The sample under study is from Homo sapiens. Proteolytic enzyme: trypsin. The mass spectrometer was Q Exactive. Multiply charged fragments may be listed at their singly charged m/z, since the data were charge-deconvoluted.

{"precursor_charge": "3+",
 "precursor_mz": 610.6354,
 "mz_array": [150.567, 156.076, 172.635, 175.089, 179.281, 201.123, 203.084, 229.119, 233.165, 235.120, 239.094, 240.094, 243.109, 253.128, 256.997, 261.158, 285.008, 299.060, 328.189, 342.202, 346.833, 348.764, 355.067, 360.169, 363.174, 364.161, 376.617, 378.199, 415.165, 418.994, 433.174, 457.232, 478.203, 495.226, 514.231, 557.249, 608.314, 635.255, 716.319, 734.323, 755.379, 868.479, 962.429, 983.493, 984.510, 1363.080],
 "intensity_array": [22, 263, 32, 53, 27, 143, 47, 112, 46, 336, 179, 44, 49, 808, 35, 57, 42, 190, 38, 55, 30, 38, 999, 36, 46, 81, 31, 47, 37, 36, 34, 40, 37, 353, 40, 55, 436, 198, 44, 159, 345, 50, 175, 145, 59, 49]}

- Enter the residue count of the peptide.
  A total of 16 residues.

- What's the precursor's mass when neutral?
  (m/z − 1.00728) × 3 = 1828.884 Da.

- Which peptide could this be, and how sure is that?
  MASCLEVLDLFLNQPH (firm)

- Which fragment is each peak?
  y2 253.128, y5 608.314, y4 495.226, y6 755.379, y2-H2O 235.120, y1 156.076, b6 635.255, b9 962.429, b7 734.323, y8 983.493, internal EV-CO 201.123, internal EV 229.119, y3-NH3 364.161, internal LF 261.158, internal LEV 342.202, a2 175.089, y7 868.479, internal NQ 243.109, b2 203.084, y6++ 378.199, y3-H2O 363.174, internal LF-CO 233.165, b7-H2O 716.319, internal EVLD 457.232, internal VLD 328.189, y4-NH3 478.203, internal SCLE 433.174

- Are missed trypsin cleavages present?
  No missed cleavages.

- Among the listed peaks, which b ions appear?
  b2, b6, b7 and b9.